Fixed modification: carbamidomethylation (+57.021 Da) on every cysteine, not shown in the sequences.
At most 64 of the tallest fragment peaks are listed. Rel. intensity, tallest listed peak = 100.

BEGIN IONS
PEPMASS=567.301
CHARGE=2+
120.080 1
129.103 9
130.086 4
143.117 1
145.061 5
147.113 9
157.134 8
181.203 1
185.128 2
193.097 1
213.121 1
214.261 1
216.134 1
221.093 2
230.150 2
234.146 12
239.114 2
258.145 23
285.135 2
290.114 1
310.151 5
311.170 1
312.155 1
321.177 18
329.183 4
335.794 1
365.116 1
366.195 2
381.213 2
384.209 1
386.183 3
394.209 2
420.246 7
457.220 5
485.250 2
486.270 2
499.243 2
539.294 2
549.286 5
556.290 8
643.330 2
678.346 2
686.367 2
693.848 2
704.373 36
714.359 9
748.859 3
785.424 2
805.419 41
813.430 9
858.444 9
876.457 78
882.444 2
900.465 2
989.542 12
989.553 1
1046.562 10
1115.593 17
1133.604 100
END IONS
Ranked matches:
* SGIATHFVSSK - 0.99
Formula: C50H80N14O16; Intensity explained: 89%; Cleavages seen: 9 of 10; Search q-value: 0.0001; Protein match: 3-hydroxyisobutyryl-CoA hydrolase, mitochondrial (LOC113501448, A0A7E5WCM0); Observed mass: 1132.587 Da; Stretches of unproven order: H6-F7
Annotation:
m/z 120.080: imm F
m/z 129.103: y1-H2O
m/z 130.086: y1-NH3
m/z 145.061: b2
m/z 147.113: y1
m/z 157.134: int IA-CO
m/z 185.128: int IA
m/z 216.134: y2-H2O
m/z 230.150: a3
m/z 234.146: y2
m/z 239.114: int TH
m/z 258.145: b3
m/z 285.135: int HF
m/z 310.151: int ATH
m/z 311.170: b4-H2O
m/z 321.177: y3
m/z 329.183: b4
m/z 386.183: int THF
m/z 394.209: y7-H2O^2+
m/z 420.246: y4
m/z 457.220: int ATHF
m/z 485.250: b10-H2O^2+
m/z 486.270: y9-H2O^2+
m/z 549.286: b6-H2O
m/z 686.367: y6-H2O
m/z 704.373: y6
m/z 714.359: b7
m/z 805.419: y7
m/z 813.430: b8
m/z 858.444: y8-H2O
m/z 876.457: y8
m/z 882.444: b9-H2O
m/z 900.465: b9
m/z 989.542: y9
m/z 1046.562: y10
m/z 1133.604: precursor

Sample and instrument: Organisms in this study: Spodoptera frugiperda and Trichoplusia ni. Proteolysis was carried out with trypsin. Charge deconvolution was applied to those fragments whose charge was readable.